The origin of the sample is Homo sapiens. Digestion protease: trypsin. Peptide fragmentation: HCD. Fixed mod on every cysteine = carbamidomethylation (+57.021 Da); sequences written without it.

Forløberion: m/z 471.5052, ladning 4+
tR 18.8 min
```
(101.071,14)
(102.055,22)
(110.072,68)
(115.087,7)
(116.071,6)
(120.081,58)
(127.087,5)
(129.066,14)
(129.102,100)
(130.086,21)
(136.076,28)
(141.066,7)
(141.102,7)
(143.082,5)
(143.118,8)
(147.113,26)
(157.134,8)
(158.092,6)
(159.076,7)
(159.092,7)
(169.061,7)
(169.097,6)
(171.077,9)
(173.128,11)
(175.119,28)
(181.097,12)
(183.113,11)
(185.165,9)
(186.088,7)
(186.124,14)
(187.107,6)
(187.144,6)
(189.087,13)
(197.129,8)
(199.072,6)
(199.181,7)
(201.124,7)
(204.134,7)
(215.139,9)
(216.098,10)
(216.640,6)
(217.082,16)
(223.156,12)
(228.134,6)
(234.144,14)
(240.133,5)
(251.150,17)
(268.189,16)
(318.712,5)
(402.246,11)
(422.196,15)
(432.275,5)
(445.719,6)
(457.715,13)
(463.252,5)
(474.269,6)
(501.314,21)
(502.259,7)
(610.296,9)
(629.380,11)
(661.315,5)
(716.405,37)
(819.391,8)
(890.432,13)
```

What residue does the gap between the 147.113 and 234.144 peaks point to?
For a gap of 87.031, the match is serine (S), with residue mass 87.032.

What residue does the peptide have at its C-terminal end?
K, that is, lysine.

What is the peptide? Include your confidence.
HLKALTSELANARDESK (0.99)

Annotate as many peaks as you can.
129.102 [y1-H2O+], 110.072 [imm(H)], 147.113 [y1+], 102.055 [imm(E)], 130.086 [y1-NH3+], 251.150 [b2+], 234.144 [y2+], 890.432 [y8+], 223.156 [a2+], 610.296 [y11++], 819.391 [y7+], 502.259 [y9++], 445.719 [y8++], 216.640 [b4-H2O++], 127.087 [b3+++], 432.275 [b4-H2O+]